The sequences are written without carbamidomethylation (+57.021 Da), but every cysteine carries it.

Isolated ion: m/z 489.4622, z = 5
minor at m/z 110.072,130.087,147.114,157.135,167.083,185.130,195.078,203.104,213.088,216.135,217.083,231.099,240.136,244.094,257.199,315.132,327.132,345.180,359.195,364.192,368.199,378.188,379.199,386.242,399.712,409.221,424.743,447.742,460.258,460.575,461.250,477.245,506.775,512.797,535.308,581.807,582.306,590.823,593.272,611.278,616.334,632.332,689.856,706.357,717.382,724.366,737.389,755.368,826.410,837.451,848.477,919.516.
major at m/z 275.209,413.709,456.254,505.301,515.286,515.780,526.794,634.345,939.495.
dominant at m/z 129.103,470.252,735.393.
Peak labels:
  147.114 y1
  275.209 y2
  505.301 y4
  634.345 y5
  735.393 y6
  368.199 y6 2+
  848.477 y7
  424.743 y7 2+
  919.516 y8
  460.258 y8 2+
  581.807 y10 2+
  632.332 y11 2+
  216.135 b2
  345.180 b3
  755.368 b7
  378.188 b7 2+
  826.410 b8
  413.709 b8 2+
  939.495 b9
  470.252 b9 2+
  526.794 b10 2+
  590.823 b11 2+
  129.103 y1-H2O
  130.087 y1-NH3
  257.199 y2-H2O
  386.242 y3-H2O
  616.334 y5-H2O
  717.382 y6-H2O
  359.195 y6-H2O 2+
  515.286 y9-H2O 2+
  515.780 y9-NH3 2+
  461.250 b9-H2O 2+
  582.306 b11-NH3 2+
  689.856 b13-H2O 2+
  157.135 int(AI-CO)
  185.130 int(AI)
  203.104 int(TE-CO)
  213.088 int(TE-H2O)
  217.083 int(ES)
  231.099 int(TE)
  244.094 int(DQ)
  315.132 int(DQA)
  409.221 int(SHAI)
  110.072 immonium H
Best hit: SKESVSHAILQTDQALTETEKK [very strong]
Formula: C103H175N29O39; Calculated mass: 2442.2602 Da; Error: +5.9 ppm; Intensity explained: 79%; From protein: Guanylate-binding protein 5 (GBP5, Q96PP8); Residues: 465-486; Species: Homo sapiens

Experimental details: Taxon: Homo sapiens. Cleavage enzyme: trypsin. Precursor fragmentation: HCD.